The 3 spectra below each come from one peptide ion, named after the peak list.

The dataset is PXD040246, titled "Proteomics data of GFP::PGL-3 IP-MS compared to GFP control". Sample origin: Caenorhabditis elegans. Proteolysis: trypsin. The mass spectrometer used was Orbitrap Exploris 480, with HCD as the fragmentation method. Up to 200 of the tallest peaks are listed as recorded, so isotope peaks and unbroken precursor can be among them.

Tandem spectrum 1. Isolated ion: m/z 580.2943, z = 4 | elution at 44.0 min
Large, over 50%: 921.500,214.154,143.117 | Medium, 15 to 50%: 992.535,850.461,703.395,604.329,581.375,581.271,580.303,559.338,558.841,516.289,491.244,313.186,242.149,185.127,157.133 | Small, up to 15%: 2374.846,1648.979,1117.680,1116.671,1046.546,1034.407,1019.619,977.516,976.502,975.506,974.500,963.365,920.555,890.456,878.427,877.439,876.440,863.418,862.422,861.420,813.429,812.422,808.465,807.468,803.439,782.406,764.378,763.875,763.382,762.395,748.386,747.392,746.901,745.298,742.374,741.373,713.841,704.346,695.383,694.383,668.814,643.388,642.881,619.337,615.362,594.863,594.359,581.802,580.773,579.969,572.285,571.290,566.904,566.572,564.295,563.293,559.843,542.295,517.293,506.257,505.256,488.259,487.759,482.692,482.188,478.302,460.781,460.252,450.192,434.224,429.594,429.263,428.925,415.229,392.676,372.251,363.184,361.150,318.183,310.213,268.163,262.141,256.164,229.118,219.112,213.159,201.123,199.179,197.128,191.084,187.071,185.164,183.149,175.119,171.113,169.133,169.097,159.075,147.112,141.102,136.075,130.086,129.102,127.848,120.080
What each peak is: 136.075 (immonium Y); 175.119 (y1); 191.084 (a2); 229.118 (b5-H2O^2); 428.925 (y11^3); 429.263 (y11^3+i); 429.594 (y11^3+2i); 460.781 (y7^2); 482.188 (b9^2); 482.692 (b9^2+i); 558.841 (y9^2); 559.338 (y9^2+i); 559.843 (y9^2+2i); 563.293 (y4-H2O); 564.295 (parent-CH4SO^4); 594.359 (y10^2); 594.863 (y10^2+i); 642.881 (y11^2); 643.388 (y11^2+i); 694.383 (y5); 695.383 (y5+i); 807.468 (y6); 808.465 (y6+i); 920.555 (y7); 963.365 (b9); 1019.619 (y8); 1034.407 (b10); 1116.671 (y9); 1117.680 (y9+i)
Call: M[+15.9949]AAKGEEDDAPAPVLLLDKYR
Reliability: highly likely, 90%

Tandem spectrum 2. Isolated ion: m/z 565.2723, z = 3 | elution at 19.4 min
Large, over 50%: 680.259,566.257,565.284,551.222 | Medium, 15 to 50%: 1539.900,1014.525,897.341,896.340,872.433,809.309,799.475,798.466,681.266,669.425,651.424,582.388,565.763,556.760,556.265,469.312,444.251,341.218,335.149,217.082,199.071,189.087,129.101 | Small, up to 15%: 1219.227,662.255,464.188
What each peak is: 189.087 (int(SE-CO)); 199.071 (int(SE-H2O)); 217.082 (int(SE)); 335.149 (y2); 341.218 (int(QLV)); 464.188 (y3); 469.312 (b4); 551.222 (y4); 582.388 (b5); 651.424 (b6-H2O); 662.255 (y5-H2O); 669.425 (b6); 680.259 (y5); 681.266 (y5+i); 798.466 (b7); 809.309 (y6); 896.340 (y7); 897.341 (y7+i); 1014.525 (b9)
Call: KQLVLSESEESEC[+57.0215]R
Reliability: almost certain, 99%

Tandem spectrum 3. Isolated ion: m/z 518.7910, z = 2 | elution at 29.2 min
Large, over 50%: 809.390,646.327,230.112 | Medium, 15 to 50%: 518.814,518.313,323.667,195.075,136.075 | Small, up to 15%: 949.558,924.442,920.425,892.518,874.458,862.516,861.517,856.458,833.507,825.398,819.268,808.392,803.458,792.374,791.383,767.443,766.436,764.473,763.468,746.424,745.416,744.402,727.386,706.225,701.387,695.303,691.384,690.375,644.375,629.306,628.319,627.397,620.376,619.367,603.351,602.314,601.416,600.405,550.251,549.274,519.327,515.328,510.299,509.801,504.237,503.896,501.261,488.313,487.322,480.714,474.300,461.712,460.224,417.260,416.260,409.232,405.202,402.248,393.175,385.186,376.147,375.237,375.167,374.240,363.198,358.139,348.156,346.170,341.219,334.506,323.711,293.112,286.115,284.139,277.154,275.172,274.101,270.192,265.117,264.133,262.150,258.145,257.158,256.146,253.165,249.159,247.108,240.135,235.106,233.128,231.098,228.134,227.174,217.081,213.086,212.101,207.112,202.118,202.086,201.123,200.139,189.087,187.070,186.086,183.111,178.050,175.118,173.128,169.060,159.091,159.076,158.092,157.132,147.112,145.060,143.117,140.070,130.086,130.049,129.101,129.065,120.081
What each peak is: 129.101 (y1-H2O); 130.086 (y1-NH3); 136.075 (immonium Y); 145.060 (b2); 147.112 (y1); 257.158 (y2-H2O); 258.145 (y2-NH3); 274.101 (b3); 275.172 (y2); 374.240 (y3); 487.322 (y4); 550.251 (b5); 600.405 (y5); 744.402 (b7-H2O); 763.468 (y6); 764.473 (y6+i); 892.518 (y7)
Call: SGEYLIVQK
Reliability: highly likely, 90%